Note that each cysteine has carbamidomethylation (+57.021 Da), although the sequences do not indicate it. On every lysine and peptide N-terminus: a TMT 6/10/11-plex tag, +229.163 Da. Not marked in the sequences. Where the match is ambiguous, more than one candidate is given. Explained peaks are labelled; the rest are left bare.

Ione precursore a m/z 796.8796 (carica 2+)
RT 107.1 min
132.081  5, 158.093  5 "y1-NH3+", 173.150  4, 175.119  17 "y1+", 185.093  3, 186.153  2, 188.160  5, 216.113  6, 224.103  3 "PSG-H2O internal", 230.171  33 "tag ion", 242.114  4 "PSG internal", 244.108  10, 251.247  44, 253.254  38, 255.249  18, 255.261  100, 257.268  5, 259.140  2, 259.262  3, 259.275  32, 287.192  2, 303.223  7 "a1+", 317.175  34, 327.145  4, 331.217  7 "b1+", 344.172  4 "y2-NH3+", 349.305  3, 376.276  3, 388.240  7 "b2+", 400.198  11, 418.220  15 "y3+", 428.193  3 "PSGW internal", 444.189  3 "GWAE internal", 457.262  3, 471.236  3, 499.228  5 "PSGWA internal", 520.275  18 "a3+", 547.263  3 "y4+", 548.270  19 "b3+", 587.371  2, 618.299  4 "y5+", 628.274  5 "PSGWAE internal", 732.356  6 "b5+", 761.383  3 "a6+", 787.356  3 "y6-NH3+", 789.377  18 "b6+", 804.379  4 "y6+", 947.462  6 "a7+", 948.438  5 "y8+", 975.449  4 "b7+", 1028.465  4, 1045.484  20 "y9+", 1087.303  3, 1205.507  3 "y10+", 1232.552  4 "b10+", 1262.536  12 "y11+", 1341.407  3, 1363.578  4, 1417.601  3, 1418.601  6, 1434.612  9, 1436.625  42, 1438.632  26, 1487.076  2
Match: TGCPSGWAEGWR
P(correct): 0.99
Competing matches: -
PTMs: only the fixed ones
Elemental formula: C67[13C]4H102N19[15N]O20S
Mass error: +2.6 ppm
Explained intensity: 36%
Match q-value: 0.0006
Precursor neutral mass: 1591.745 Da

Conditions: The sample is from Mytilus galloprovincialis. Conditions of this sample: run type: fraction series; material: hemocytes; tmt mix: 5 control and 5 Vibrio splendidus infected pools; fraction: high pH fraction 5. The digest was prepared with trypsin. The instrument was LTQ Orbitrap Elite.